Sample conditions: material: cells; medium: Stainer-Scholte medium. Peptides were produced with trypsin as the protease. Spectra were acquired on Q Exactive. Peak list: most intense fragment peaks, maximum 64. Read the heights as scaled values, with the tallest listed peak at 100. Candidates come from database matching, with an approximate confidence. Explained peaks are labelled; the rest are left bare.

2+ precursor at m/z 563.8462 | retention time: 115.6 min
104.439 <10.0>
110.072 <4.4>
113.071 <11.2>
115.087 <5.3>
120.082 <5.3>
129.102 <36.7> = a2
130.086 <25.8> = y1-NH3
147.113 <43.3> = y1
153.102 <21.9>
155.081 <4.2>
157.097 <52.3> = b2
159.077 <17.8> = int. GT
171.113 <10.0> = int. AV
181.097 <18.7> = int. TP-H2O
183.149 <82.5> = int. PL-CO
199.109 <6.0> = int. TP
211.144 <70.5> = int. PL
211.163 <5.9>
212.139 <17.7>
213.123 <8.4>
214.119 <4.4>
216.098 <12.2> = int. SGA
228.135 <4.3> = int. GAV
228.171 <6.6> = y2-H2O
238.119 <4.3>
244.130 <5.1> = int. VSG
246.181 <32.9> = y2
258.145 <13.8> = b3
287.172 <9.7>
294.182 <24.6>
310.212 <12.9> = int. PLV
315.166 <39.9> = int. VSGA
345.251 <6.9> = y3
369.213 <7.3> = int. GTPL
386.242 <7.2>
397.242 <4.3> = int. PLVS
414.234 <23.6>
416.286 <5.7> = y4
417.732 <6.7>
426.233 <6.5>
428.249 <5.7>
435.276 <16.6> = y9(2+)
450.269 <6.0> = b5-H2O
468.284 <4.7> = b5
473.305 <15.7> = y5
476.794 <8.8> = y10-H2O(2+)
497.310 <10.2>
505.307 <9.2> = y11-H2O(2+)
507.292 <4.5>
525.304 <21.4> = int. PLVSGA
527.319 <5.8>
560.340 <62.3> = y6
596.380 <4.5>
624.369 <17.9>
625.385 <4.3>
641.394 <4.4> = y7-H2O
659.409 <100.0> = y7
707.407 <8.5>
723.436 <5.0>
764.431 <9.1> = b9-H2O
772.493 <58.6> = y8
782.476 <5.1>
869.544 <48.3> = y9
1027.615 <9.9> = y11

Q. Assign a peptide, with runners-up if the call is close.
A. VGTPLVSGAVVK (prob. 99%)